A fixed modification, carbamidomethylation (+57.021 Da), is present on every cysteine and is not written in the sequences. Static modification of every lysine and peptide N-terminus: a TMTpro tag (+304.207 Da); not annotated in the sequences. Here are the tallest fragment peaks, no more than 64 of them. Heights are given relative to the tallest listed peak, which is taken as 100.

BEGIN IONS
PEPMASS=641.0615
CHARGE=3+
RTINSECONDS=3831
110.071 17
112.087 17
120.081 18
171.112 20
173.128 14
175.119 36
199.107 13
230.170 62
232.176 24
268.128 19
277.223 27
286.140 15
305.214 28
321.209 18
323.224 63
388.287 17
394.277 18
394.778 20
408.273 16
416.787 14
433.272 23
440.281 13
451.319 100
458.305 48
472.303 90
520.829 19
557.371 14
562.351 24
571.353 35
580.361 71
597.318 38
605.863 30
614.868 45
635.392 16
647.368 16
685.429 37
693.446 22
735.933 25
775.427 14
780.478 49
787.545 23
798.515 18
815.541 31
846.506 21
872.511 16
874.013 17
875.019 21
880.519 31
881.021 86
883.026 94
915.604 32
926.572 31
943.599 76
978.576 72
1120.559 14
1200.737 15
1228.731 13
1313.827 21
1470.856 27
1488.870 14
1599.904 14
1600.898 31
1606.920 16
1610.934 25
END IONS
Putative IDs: {"RIQLQPTSIEK": "very strong, 99%"}
Modified residues: only the fixed ones
Explained intensity: 53%
Cleavages seen: 7 of 10
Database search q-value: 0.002
Protein: Mannose-1-phosphate guanylyltransferase catalytic subunit beta (GMPPB, Q9Y5P6)
Taxon: Homo sapiens
Order not shown by the fragments: R1-L4
Peak identities: imm. R-NH3 (112.09); PT-CO internal (171.11); PT internal (199.11); PTS-H2O internal (268.13); PTS internal (286.14); tag ion (305.21); b4²⁺ (408.27); y1 (451.32); b5²⁺ (472.30); b6²⁺ (520.83); b2-NH3 (557.37); y2-H2O (562.35); b7²⁺ (571.35); y2 (580.36); b8-H2O²⁺ (605.86); b8²⁺ (614.87); prec-NH3³⁺ (635.39); b3-NH3 (685.43); y3 (693.45); b10²⁺ (735.93); y4 (780.48); a4 (787.55); b4-NH3 (798.52); b4 (815.54); a5 (915.60); b5-NH3 (926.57); b5 (943.60); y6 (978.58); a8 (1200.74); b8 (1228.73); b10 (1470.86)

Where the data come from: Biological source: Homo sapiens. Digestion enzyme: trypsin. Spectra from Orbitrap Exploris 480, fragmentation method HCD.